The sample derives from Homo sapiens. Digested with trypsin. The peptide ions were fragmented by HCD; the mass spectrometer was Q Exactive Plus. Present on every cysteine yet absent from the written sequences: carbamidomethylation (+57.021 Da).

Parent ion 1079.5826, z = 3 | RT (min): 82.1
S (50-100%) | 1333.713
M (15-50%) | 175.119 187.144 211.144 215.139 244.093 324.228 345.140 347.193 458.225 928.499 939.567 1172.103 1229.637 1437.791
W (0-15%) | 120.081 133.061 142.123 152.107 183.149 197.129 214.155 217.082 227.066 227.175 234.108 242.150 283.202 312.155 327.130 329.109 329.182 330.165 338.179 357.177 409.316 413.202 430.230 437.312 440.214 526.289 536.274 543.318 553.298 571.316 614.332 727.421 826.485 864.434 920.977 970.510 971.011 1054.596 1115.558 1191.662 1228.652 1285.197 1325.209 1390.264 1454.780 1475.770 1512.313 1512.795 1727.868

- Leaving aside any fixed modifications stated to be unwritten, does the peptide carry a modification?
  No modifications to list.

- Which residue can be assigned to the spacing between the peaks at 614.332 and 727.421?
  Observed 113.089, residue mass 113.084, matched to leucine or isoleucine (L/I).

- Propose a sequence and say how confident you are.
  LTDQLPLIIVCDRFDFVHDLVLYLYR
Confidence: 0.99

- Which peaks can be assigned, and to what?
  175.12: y1, 338.18: y2, 614.33: y4, 727.42: y5, 826.49: y6, 939.57: y7, 1054.60: y8, 1191.66: y9, 1437.79: y11, 928.50: y14^2, 1115.56: y17^2, 1172.10: y18^2, 1228.65: y19^2, 1285.20: y20^2, 1333.71: y21^2, 1390.26: y22^2, 215.14: b2, 330.17: b3, 458.23: b4, 571.32: b5, 1325.21: y21-NH3^2, 197.13: b2-H2O, 312.16: b3-H2O, 440.21: b4-H2O, 553.30: b5-H2O, 187.14: a2, 430.23: a4, 543.32: a5, 183.15: internal LP-CO, 211.14: internal LP, 214.16: internal QL-CO, 217.08: internal TD, 227.18: internal LI, 242.15: internal QL, 244.09: internal DQ, 324.23: internal LPL, 327.13: internal TDQ-H2O, 345.14: internal TDQ, 357.18: internal DQL, 437.31: internal LPLI, 120.08: F immonium